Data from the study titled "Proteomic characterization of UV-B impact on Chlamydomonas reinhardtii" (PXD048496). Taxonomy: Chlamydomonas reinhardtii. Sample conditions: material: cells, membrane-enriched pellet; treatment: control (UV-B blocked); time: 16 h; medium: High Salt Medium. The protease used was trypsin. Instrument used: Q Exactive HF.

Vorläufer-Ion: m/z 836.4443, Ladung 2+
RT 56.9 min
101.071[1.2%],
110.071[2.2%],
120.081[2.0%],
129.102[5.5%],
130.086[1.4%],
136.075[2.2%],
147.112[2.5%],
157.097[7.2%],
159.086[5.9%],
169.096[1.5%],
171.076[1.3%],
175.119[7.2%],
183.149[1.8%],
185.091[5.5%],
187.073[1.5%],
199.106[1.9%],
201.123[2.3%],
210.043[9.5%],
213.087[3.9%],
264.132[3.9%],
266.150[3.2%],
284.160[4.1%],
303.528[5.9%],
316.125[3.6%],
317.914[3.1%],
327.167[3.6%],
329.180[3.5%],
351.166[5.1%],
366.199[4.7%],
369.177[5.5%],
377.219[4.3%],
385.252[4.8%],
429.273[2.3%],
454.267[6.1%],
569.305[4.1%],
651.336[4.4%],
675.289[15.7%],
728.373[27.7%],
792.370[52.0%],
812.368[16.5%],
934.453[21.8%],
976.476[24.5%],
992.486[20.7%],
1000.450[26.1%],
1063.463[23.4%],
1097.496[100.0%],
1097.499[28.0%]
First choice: SPPSITLALPVM(ox)C(cam)AAK
Confidence in the match: very likely
Molecular formula: C73H126N18O22S2 | Mass error: +0.3 ppm | Share of listed intensity explained: 24% | Bonds covered: 4 of 15 | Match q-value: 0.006 | Protein's organism: Chlamydomonas reinhardtii | Measured neutral mass: 1670.874 Da
Ion assignments: y1-H2O+ 129.10; y1-NH3+ 130.09; y1+ 147.11; a2+ 157.10; b2+ 185.09; y2-NH3+ 201.12; b3-H2O+ 264.13; b4-H2O+ 351.17; b4+ 369.18; y7-CH4SO+ 728.37; y7+ 792.37